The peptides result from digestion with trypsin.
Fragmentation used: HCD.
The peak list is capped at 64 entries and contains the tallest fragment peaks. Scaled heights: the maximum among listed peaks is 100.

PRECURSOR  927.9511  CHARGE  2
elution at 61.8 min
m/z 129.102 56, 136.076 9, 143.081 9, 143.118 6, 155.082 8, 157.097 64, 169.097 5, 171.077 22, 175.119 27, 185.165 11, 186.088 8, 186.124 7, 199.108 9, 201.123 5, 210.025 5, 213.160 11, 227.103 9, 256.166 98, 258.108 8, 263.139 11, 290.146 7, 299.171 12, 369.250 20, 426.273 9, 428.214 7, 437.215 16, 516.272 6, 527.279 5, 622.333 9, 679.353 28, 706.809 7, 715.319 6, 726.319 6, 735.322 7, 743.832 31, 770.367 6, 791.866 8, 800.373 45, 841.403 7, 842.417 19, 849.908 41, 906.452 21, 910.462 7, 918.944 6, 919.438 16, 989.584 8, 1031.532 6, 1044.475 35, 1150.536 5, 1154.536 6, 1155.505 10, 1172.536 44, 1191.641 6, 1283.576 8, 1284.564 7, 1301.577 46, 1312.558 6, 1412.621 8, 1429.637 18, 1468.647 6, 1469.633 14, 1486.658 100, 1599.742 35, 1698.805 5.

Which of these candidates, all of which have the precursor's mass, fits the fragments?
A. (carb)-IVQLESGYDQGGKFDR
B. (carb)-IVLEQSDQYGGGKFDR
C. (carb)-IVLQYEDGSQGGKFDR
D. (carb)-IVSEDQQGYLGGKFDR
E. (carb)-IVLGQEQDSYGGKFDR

E, that is, (carb)-IVLGQEQDSYGGKFDR. Matched b and y ions per candidate: 11 for A, 14 for B, 14 for C, 12 for D and 21 for E.

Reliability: almost certain, 99%
Fragment annotation: [(129.102, "a1"), (136.076, "immonium Y"), (157.097, "b1"), (175.119, "y1"), (185.165, "internal-VL-CO"), (186.088, "internal-GQ"), (186.124, "internal-GK"), (213.160, "internal-VL"), (256.166, "b2"), (258.108, "internal-QE"), (290.146, "y2"), (299.171, "internal-LGQ"), (369.250, "b3"), (426.273, "b4"), (428.214, "internal-LGQE"), (437.215, "y3"), (622.333, "y5"), (679.353, "y6"), (706.809, "y12-NH3 2+"), (715.319, "y12 2+"), (735.322, "y13-NH3 2+"), (743.832, "y13 2+"), (791.866, "y14-NH3 2+"), (800.373, "y14 2+"), (841.403, "y15-NH3 2+"), (842.417, "y7"), (849.908, "y15 2+"), (918.944, "parent-H2O 2+"), (919.438, "parent-NH3 2+"), (1044.475, "y9"), (1155.505, "y10-NH3"), (1172.536, "y10"), (1283.576, "y11-H2O"), (1301.577, "y11"), (1412.621, "y12-NH3"), (1429.637, "y12"), (1468.647, "y13-H2O"), (1469.633, "y13-NH3"), (1486.658, "y13"), (1599.742, "y14"), (1698.805, "y15")]